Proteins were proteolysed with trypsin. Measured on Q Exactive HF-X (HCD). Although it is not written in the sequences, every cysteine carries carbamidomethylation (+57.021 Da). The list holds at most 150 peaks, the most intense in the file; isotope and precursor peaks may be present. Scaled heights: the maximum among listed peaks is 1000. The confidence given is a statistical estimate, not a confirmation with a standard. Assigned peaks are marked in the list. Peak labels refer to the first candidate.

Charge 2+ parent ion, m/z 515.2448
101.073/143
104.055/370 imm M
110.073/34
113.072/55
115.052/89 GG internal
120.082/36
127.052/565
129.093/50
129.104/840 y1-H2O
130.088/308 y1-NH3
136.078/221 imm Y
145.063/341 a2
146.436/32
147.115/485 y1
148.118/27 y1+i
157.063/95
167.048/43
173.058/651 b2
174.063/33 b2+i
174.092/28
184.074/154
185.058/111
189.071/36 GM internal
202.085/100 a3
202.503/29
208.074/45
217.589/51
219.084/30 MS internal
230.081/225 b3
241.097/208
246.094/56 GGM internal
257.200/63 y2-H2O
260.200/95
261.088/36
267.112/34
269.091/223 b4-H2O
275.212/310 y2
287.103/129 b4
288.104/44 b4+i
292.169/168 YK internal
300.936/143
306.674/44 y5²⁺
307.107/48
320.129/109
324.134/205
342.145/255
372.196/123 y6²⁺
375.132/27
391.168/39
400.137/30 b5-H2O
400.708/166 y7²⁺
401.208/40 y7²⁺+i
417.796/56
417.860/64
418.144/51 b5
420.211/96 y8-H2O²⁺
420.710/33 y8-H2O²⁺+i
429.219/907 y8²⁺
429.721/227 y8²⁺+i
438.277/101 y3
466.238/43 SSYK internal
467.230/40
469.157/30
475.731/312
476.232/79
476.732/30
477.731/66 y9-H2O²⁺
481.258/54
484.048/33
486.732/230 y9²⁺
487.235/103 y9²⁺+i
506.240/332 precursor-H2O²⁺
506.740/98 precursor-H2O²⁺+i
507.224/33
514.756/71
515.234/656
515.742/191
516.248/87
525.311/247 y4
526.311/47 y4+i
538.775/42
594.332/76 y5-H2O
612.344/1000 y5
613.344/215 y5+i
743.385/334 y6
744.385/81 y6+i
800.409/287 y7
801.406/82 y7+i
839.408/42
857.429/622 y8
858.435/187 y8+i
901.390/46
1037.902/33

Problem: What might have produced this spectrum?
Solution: {"GDGGMSSYKK": "almost certain, 99%"}

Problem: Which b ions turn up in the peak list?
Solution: b2, b3, b4 and b5.